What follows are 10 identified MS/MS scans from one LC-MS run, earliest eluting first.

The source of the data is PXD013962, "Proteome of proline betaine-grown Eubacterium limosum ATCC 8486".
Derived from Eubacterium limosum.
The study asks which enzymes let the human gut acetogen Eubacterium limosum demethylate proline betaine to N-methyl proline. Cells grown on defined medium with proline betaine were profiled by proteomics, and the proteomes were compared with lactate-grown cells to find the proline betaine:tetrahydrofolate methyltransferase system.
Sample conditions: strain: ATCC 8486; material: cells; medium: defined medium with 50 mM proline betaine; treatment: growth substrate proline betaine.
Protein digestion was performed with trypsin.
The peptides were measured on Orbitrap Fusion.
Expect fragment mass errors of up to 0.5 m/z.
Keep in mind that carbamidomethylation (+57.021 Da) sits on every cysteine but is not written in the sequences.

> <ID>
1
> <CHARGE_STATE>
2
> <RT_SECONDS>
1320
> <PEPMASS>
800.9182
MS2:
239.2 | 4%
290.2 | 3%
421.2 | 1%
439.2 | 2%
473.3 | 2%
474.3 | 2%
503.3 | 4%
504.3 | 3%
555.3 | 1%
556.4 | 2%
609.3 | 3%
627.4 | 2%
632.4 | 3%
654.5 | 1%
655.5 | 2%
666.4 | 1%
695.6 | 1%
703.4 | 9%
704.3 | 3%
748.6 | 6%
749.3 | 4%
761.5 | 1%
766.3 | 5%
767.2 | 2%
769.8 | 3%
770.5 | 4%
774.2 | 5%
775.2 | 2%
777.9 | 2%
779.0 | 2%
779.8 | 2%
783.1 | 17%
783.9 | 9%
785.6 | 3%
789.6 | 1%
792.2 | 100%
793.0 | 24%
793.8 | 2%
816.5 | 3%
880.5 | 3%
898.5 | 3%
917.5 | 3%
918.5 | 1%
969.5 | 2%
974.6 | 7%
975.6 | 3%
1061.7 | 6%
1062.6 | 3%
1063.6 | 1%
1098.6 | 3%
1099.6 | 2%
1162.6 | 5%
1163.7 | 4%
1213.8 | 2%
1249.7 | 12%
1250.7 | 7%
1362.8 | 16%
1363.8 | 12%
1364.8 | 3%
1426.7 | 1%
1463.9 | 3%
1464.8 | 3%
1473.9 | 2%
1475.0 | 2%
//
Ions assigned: 503.3 is y4, 632.4 is y5, 703.4 is y6, 816.5 is y7, 917.5 is y8, 974.6 is y9, 1061.7 is y10, 1162.6 is y11, 1249.7 is y12, 1362.8 is y13, 1463.9 is y14, 239.2 is b2, 627.4 is b6, 785.6 is b8, 898.5 is b9, 969.5 is b10, 1098.6 is b11, 609.3 is b6-H2O, 666.4 is b7-H2O, 880.5 is b9-H2O, 792.2 is precursor-H2O²⁺, 704.3 is y6 13C, 918.5 is y8 13C, 975.6 is y9 13C, 1062.6 is y10 13C, 1099.6 is b11 13C, 1163.7 is y11 13C, 1250.7 is y12 13C, 1363.8 is y13 13C
ID: HTLSTSGTIAENTLR (prob. 0.99)
Formula: C66H113N21O25
Mass error: +0.1 ppm
Bonds covered: 11 of 14
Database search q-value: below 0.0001
Measured neutral mass: 1599.822 Da
Residues whose order the peaks leave open: N12-R15

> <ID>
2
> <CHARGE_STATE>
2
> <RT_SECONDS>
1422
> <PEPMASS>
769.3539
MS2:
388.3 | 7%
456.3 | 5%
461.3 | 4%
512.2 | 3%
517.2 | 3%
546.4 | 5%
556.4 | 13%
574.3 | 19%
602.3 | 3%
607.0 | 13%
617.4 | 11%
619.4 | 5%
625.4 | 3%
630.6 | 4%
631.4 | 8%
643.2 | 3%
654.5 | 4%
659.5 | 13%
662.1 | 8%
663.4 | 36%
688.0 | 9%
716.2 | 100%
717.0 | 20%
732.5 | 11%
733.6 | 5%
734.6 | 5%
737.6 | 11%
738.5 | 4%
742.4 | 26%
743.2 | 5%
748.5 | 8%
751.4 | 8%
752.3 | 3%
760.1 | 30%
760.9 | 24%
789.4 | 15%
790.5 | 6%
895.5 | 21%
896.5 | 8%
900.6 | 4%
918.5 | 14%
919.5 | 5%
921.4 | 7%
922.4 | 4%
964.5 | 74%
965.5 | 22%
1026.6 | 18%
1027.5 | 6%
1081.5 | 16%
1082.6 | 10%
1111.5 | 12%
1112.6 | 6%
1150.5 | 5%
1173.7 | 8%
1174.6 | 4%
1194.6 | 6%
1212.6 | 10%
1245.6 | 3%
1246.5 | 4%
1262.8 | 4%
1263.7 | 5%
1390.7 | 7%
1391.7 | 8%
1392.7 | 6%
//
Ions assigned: 388.3 is y3, 617.4 is y5, 732.5 is y6, 895.5 is y7, 1026.6 is y8, 1173.7 is y9, 659.5 is y11²⁺, 688.0 is y12²⁺, 512.2 is b5, 643.2 is b6, 921.4 is b8, 1150.5 is b10, 1263.7 is b11, 1391.7 is b12, 625.4 is b6-H2O, 1245.6 is b11-H2O, 1246.5 is b11-NH3, 760.1 is precursor-H2O²⁺, 733.6 is y6 13C, 896.5 is y7 13C, 922.4 is b8 13C, 1027.5 is y8 13C, 1174.6 is y9 13C, 1392.7 is b12 13C
ID: YGGSFMYDNDIKK (prob. 0.99)
Formula: C69H100N16O22S
Mass error: +0.9 ppm
Bonds covered: 10 of 12
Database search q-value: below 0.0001
Source protein: Acetylglutamate kinase (argB, A0AAC9W4K4)
Measured neutral mass: 1536.693 Da
Residues whose order the peaks leave open: G3-S4, N9-D10

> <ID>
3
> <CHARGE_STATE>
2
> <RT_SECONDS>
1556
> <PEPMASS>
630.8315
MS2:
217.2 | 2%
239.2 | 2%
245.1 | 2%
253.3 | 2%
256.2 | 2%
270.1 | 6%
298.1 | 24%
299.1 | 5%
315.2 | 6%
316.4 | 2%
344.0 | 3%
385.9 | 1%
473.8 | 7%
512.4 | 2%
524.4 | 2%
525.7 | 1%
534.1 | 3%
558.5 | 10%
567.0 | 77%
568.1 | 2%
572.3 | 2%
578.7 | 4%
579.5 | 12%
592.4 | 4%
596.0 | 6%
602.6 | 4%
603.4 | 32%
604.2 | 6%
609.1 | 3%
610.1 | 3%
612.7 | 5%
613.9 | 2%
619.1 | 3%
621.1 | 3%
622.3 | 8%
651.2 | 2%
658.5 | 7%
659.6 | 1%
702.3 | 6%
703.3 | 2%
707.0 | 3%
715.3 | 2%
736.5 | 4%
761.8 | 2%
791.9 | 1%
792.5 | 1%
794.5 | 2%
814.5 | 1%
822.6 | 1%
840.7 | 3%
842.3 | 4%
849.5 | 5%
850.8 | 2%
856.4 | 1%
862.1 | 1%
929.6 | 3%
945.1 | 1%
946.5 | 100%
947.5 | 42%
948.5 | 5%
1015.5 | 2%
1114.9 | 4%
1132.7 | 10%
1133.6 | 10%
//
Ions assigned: 603.4 is y5, 702.3 is y6, 849.5 is y7, 946.5 is y8, 473.8 is y8²⁺, 1132.7 is y9, 567.0 is y9²⁺, 315.2 is b2, 658.5 is b5, 929.6 is y8-NH3, 298.1 is b2-NH3, 604.2 is y5 13C, 659.6 is b5 13C, 703.3 is y6 13C, 947.5 is y8 13C
ID: KWPFVPACQK (prob. 0.99)
Formula: C60H89N15O13S
Mass error: -0.0 ppm
Bonds covered: 5 of 9
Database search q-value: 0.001
Measured neutral mass: 1259.648 Da
Residues whose order the peaks leave open: P6-K10

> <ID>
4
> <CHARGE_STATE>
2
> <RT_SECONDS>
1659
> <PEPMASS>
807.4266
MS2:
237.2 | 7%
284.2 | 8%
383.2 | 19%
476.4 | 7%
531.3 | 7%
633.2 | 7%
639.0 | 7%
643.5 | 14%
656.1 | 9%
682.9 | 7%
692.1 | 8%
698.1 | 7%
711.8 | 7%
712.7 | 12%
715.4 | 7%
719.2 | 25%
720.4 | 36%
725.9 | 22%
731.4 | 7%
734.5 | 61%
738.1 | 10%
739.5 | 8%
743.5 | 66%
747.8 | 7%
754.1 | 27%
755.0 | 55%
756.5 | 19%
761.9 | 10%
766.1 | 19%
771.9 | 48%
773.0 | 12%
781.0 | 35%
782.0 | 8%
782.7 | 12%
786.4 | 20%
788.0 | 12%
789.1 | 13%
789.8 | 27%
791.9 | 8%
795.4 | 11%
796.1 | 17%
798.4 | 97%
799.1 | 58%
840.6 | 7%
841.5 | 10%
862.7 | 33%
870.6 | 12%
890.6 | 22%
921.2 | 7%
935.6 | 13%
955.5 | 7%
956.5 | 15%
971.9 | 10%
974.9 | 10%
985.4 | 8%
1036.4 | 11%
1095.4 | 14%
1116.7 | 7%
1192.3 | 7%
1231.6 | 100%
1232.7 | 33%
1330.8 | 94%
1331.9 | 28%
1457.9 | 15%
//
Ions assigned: 284.2 is y2, 656.1 is y11²⁺, 1457.9 is y12, 643.5 is b5, 756.5 is b6, 956.5 is b8, 1116.7 is b9, 1231.6 is b10, 1330.8 is b11, 734.5 is b12²⁺, 720.4 is y12-H2O²⁺, 739.5 is b6-NH3, 383.2 is y3 or b3-H2O, 798.4 is precursor-H2O²⁺, 1232.7 is b10 13C, 1331.9 is b11 13C
ID: RFPEIISLCDVHK (prob. 0.99)
Formula: C72H116N20O20S
Mass error: -0.6 ppm
Bonds covered: 9 of 12
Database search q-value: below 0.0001
Measured neutral mass: 1612.839 Da
Residues whose order the peaks leave open: P3-I5, S7-L8

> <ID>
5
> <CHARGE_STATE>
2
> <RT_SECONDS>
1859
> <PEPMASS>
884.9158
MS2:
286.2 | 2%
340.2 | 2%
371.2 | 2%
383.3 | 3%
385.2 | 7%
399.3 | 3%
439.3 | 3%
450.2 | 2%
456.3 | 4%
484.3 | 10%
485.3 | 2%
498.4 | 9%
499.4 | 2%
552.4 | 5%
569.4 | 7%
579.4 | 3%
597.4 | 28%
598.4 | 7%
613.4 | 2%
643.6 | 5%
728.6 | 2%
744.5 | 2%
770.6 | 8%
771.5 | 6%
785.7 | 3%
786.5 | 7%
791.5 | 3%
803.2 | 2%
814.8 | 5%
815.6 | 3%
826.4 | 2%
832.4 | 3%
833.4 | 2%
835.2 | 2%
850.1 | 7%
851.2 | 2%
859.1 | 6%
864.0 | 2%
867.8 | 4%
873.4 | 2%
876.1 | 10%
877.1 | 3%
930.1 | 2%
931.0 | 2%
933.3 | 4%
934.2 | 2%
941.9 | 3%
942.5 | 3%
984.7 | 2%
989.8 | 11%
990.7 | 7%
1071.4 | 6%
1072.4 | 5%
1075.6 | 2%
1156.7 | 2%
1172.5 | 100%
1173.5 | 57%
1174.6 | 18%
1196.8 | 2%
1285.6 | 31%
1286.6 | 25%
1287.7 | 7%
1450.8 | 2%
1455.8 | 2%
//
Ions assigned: 450.2 is y4, 613.4 is y5, 1172.5 is y10, 1285.6 is y11, 1455.8 is y13, 371.2 is b4, 484.3 is b5, 597.4 is b6, 1156.7 is b11, 1450.8 is b13, 579.4 is b6-H2O, 286.2 is a3, 456.3 is a5, 569.4 is a6, 876.1 is precursor-H2O²⁺, 485.3 is b5 13C, 598.4 is b6 13C, 1173.5 is y10 13C, 1286.6 is y11 13C
ID: VVDGILPSEDMYMSGR (prob. 0.95)
Formula: C75H121N19O26S2
Mass error: -0.1 ppm
Bonds covered: 7 of 15
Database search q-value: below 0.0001
Measured neutral mass: 1767.817 Da
Residues whose order the peaks leave open: V1-D3, P7-M11, S14-R16

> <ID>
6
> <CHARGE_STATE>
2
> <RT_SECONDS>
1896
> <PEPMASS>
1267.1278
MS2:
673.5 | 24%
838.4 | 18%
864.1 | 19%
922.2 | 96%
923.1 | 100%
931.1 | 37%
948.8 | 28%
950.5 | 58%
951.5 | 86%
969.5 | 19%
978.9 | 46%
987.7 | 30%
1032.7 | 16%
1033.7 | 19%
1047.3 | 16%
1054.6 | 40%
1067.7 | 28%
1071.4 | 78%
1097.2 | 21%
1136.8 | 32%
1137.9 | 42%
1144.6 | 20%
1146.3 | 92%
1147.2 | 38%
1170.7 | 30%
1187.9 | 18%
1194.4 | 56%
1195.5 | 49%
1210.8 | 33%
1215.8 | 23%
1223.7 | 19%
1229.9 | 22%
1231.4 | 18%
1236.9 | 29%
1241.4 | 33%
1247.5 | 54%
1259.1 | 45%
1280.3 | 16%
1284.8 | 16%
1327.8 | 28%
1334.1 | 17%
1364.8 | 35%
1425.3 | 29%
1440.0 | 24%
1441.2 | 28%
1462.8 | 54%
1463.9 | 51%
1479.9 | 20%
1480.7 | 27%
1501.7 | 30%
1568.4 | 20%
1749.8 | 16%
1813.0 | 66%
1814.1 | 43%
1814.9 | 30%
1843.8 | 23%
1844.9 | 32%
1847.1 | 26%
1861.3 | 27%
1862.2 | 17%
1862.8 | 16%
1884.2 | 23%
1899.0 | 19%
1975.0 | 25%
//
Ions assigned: 673.5 is y6, 1032.7 is y9, 1364.8 is y12, 1479.9 is y13, 1813.0 is y16, 1146.3 is y20²⁺, 1054.6 is b9, 1501.7 is b13, 931.1 is b16²⁺, 987.7 is b17²⁺, 1136.8 is b20²⁺, 1843.8 is b16-NH3, 1259.1 is precursor-NH3²⁺, 1814.1 is y16 13C, 1844.9 is b16-NH3 13C
ID: NKPYFAPHVDCGDFVIIINADK (prob. 0.99)
Formula: C116H173N29O33S
Mass error: -2.4 ppm
Bonds covered: 8 of 21
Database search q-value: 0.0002
Source protein: Large ribosomal subunit protein uL13 (rplM, A0AAC9W2N6)
Measured neutral mass: 2532.241 Da
Residues whose order the peaks leave open: N1-K2, P3-A6, P7-V9, C11-D13, F14-I16, I18-A20, D21-K22

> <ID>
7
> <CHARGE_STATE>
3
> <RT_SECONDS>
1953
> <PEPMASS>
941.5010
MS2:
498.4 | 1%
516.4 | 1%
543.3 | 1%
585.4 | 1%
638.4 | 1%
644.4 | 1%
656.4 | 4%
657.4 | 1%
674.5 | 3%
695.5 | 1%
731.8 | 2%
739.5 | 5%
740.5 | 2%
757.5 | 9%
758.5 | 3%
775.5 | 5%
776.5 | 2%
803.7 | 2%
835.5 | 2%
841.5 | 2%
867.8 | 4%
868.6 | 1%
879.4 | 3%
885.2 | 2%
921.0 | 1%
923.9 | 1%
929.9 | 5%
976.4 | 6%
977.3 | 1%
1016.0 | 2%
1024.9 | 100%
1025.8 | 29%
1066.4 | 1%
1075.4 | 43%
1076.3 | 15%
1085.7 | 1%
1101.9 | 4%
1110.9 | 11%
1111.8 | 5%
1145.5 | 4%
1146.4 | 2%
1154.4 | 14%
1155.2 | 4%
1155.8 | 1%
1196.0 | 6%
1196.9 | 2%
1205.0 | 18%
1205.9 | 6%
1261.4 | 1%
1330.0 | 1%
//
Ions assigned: 867.8 is y18²⁺, 976.4 is y20²⁺, 1024.9 is y21²⁺, 1075.4 is y22²⁺, 1110.9 is y23²⁺, 1154.4 is y24²⁺, 1205.0 is y25²⁺, 841.5 is y26³⁺, 674.5 is b7, 775.5 is b8, 1101.9 is y23-H2O²⁺, 656.4 is b7-H2O, 757.5 is b8-H2O, 657.4 is b7-H2O 13C, 776.5 is b8 13C
ID: VAMITSATPGCGGGTGPITTALLAQHVIK (prob. 0.90)
Formula: C122H208N34O38S2
Mass error: -0.7 ppm
Bonds covered: 8 of 28
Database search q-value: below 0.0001
Source protein: Bifunctional protein FolD (folD, A0AAC9QSF5)
Measured neutral mass: 2821.481 Da
Residues whose order the peaks leave open: V1-M3, G10-C11, G12-K29

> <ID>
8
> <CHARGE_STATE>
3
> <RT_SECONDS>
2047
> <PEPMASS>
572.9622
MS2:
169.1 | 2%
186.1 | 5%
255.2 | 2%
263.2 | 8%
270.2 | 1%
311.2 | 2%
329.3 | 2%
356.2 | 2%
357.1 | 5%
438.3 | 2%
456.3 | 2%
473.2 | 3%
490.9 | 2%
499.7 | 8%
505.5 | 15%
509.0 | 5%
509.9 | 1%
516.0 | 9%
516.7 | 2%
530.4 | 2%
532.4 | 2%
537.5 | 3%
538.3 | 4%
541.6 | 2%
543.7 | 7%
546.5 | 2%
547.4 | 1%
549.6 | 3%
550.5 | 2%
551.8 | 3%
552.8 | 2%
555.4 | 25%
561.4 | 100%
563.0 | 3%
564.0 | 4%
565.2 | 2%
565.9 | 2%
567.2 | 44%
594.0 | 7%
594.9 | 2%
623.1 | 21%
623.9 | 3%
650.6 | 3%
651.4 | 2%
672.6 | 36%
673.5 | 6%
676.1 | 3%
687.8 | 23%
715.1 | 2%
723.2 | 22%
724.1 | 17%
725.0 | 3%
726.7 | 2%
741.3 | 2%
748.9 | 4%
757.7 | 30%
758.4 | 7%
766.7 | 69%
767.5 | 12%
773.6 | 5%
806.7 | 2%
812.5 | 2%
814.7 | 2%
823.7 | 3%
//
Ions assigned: 623.1 is y10²⁺, 672.6 is y11²⁺, 723.2 is y12²⁺, 766.7 is y13²⁺, 186.1 is b2, 555.4 is y4-NH3, 757.7 is y13-H2O²⁺, 357.1 is b4-NH3, 456.3 is b5-NH3, 499.7 is b10-H2O²⁺ or y8-H2O²⁺, 567.2 is precursor-H2O³⁺
ID: ANSTVDIAMLEHFIR (prob. 0.99)
Formula: C75H121N21O23S
Mass error: -1.0 ppm
Bonds covered: 4 of 14
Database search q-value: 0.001
Measured neutral mass: 1715.865 Da
Residues whose order the peaks leave open: A1-N2, D6-R15

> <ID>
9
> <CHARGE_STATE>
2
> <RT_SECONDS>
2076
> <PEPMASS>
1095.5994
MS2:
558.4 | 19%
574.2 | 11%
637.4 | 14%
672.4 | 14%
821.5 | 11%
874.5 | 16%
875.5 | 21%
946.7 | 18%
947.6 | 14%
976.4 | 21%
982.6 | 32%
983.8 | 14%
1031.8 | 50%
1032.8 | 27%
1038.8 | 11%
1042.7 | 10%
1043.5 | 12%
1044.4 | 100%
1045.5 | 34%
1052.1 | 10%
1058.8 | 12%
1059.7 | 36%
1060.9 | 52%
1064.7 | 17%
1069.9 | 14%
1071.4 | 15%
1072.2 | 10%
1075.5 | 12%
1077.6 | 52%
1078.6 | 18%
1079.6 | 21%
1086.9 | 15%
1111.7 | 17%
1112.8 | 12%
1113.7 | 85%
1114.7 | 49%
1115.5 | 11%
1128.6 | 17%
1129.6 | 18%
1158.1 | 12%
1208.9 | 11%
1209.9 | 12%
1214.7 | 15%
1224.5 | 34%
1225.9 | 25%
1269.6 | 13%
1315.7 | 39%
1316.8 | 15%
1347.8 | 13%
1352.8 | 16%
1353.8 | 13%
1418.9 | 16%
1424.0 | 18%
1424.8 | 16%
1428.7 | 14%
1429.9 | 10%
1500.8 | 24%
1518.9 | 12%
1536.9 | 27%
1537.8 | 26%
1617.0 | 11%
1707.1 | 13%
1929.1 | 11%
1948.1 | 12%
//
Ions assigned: 558.4 is y6, 672.4 is y7, 982.6 is y9, 1111.7 is y10, 1224.5 is y11, 1352.8 is y12, 1424.0 is y13, 1536.9 is y14, 1707.1 is y16, 946.7 is y18²⁺, 1038.8 is y20²⁺, 1079.6 is b11, 1208.9 is b12, 1518.9 is b14, 637.4 is b7-NH3, 821.5 is b9-NH3, 1500.8 is b14-H2O, 1086.9 is precursor-H2O²⁺, 1112.8 is y10 13C, 1424.8 is y13 13C, 1537.8 is y14 13C
ID: NALNAAVLAKLEYFNPAGSVK (prob. 0.99)
Formula: C100H160N26O29
Mass error: -0.1 ppm
Bonds covered: 11 of 20
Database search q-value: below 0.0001
Source protein: Cysteine synthase (B2M23_08270, A0AAC9QTX2)
Measured neutral mass: 2189.184 Da
Residues whose order the peaks leave open: A2-L3, N4-A5, A6-V7, Y13-F14, P16-K21

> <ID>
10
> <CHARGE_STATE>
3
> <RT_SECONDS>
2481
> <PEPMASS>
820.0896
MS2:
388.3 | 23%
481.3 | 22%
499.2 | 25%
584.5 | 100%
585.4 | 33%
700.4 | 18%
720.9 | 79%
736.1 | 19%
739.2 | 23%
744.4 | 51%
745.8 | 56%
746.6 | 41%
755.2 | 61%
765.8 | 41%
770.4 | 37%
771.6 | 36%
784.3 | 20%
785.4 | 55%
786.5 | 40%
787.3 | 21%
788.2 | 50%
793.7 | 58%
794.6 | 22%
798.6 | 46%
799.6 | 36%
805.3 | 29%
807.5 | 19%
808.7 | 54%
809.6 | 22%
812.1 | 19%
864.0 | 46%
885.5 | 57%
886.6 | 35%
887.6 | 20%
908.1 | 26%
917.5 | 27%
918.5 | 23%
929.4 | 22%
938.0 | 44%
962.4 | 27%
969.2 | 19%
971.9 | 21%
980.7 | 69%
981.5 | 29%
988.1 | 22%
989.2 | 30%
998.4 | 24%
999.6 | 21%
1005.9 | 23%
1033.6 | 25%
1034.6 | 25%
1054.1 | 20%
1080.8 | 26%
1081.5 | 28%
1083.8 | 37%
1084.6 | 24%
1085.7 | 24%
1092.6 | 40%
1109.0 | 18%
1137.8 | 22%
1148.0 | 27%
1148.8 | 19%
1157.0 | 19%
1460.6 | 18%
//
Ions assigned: 388.3 is y3, 584.5 is y5, 770.4 is y6, 885.5 is y7, 998.4 is y8, 736.1 is y12²⁺, 980.7 is y17²⁺, 1080.8 is y19²⁺, 1137.8 is y20²⁺, 499.2 is b5, 917.5 is b9, 1460.6 is b14, 938.0 is b17²⁺, 1092.6 is b20²⁺, 1157.0 is b21²⁺, 481.3 is b5-H2O, 1083.8 is b20-H2O²⁺, 585.4 is y5 13C, 886.6 is y7 13C
ID: AINTVDAMTATIEEIDWPVLQK (prob. 0.99)
Formula: C109H176N26O36S
Mass error: +0.3 ppm
Bonds covered: 12 of 21
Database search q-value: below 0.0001
Measured neutral mass: 2457.247 Da
Residues whose order the peaks leave open: A1-I2, T4-V5, D6-T9, T11-E14, P18-V19